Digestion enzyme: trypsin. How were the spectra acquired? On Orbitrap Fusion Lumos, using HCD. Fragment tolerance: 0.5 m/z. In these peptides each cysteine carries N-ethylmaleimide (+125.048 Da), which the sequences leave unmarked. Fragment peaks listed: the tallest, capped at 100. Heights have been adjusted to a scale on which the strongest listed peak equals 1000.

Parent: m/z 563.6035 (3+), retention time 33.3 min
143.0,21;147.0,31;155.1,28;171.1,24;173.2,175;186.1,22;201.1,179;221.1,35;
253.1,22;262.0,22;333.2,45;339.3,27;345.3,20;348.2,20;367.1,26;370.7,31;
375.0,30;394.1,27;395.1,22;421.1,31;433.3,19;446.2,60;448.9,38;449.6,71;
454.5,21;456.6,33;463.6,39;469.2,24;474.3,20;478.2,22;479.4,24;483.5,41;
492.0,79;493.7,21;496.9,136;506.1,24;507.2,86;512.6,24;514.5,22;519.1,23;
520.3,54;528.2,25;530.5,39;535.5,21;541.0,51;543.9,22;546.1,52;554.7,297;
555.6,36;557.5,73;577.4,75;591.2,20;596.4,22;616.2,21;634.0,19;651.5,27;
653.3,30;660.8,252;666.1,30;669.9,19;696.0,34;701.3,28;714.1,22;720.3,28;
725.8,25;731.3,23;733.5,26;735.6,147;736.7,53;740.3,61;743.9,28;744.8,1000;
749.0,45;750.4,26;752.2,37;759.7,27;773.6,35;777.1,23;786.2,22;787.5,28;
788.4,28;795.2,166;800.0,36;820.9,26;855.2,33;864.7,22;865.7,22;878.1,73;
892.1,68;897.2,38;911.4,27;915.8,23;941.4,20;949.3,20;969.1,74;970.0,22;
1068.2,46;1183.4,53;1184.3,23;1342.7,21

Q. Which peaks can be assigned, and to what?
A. 744.8 is y13^2, 660.8 is y11^2, 201.1 is b2, 173.2 is a2, 795.2 is y14^2, 735.6 is y13-H2O^2, 496.9 is y13^3, 740.3 is y6, 446.2 is y4, 1183.4 is y10, 333.2 is y3, 855.2 is y7, 147.0 is y1, 720.3 is b7, 506.1 is b5, 1184.3 is y10 iso1, 949.3 is b9

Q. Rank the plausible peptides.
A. VTPAHDVNDYMLGEK [99%]

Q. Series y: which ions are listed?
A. y1, y3, y4, y6, y7, y10, y11, y13 and y14.

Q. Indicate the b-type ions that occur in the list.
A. b2, b5, b7 and b9.

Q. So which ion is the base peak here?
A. mz=744.8; ion=y13^2; description=the last 13 residues (PAHDVNDYMLGEK), charge 2+

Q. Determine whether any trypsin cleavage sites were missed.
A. The peptide contains none.